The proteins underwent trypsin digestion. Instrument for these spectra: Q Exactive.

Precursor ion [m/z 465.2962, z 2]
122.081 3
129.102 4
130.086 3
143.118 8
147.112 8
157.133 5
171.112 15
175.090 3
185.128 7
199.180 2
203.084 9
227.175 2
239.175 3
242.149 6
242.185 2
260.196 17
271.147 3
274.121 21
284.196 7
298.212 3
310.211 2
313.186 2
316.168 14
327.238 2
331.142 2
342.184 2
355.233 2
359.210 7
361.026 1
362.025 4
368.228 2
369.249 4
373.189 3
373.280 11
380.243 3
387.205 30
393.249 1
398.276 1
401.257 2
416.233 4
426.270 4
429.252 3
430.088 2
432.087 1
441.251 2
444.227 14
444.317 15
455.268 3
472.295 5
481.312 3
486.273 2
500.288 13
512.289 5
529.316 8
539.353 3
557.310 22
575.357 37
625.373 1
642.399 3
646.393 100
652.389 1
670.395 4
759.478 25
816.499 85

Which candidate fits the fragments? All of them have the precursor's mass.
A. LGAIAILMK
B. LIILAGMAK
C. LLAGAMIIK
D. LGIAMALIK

Candidate D. Matched b and y ions: 10 for A, 3 for B, 11 for C and 15 for D.

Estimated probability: 99%
What each peak is:
- 646.393: y6
- 816.499: y8
- 575.357: y5
- 387.205: internal IAMA
- 759.478: y7
- 557.310: b6
- 274.121: internal AMA
- 260.196: y2
- 444.317: y4
- 171.112: b2
- 316.168: internal IAM
- 373.280: y3
- 203.084: internal AM
- 143.118: a2
- 529.316: a6
- 147.112: y1
- 284.196: b3
- 185.128: internal IA
- 242.149: internal GIA
- 157.133: internal IA-CO
- 670.395: b7
- 129.102: y1-H2O
- 298.212: internal ALI
- 130.086: y1-NH3
- 642.399: a7
- 373.189: internal GIAM
- 380.243: y7++
- 175.090: internal AM-CO
- 429.252: internal MALI
- 486.273: b5
- 355.233: b4
- 199.180: internal LI-CO
- 242.185: y2-H2O
- 227.175: internal LI
- 327.238: a4
- 652.389: b7-H2O